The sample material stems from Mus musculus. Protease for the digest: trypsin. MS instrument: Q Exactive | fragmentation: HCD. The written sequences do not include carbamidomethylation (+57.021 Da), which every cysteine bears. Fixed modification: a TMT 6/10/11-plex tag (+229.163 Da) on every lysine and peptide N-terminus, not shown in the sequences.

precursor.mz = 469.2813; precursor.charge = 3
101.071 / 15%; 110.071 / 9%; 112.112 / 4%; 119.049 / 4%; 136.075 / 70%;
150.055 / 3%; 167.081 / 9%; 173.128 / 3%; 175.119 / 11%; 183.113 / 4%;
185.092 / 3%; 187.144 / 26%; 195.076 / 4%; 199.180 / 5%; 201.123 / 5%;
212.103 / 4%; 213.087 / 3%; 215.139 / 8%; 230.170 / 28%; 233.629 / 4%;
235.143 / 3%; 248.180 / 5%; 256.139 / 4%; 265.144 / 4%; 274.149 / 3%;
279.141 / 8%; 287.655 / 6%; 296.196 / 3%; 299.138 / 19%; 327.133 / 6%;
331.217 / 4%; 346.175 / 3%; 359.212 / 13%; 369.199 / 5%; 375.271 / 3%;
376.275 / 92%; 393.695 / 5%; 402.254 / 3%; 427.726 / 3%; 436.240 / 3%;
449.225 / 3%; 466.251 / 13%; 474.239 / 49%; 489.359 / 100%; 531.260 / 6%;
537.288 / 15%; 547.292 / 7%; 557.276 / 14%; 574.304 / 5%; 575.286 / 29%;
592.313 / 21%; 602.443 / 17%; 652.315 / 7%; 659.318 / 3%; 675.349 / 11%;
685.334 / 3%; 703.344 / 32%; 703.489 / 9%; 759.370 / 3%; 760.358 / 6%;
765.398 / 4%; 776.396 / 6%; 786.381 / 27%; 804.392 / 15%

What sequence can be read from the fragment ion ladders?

Neutral mass 1404.822 Da (precursor m/z 469.2813, 3+).

y-ion ladder, read starting at the C-terminus, from H2O plus a proton (19.018):
y1 376.275: +357.257 = K(+229.16)
y2 489.359: +113.084 = L/I
y3 602.443: +113.084 = L/I
y4 703.489: +101.046 = T
What remains between the final y ion and the whole peptide (MH+)? 702.34 = residues left unassigned

b ions, from the N-terminus, starting at a proton (1.007):
b1 359.212: +358.205 = E with the terminal +229.16
b2 474.239: +115.027 = D
b3 575.286: +101.047 = T
b4 703.344: +128.058 = Q
b5 804.392: +101.048 = T
Last b ion to MH+ minus water: 583.43 = residues left unassigned

With a calculated mass of 1404.823 Da, EDTQTLLK is the matched peptide. The masses do not tell L from I, so that choice is not read from the ladders.

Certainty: 99%
Assigned peaks:
* 101.071 = imm. Q
* 187.144 = int(TL-CO)
* 215.139 = int(TL)
* 230.170 = whole tag
* 331.217 = a1
* 359.212 = b1
* 376.275 = y1
* 474.239 = b2
* 489.359 = y2
* 547.292 = a3
* 557.276 = b3-H2O
* 575.286 = b3
* 602.443 = y3
* 675.349 = a4
* 685.334 = b4-H2O
* 703.344 = b4
* 703.489 = y4
* 776.396 = a5
* 786.381 = b5-H2O
* 804.392 = b5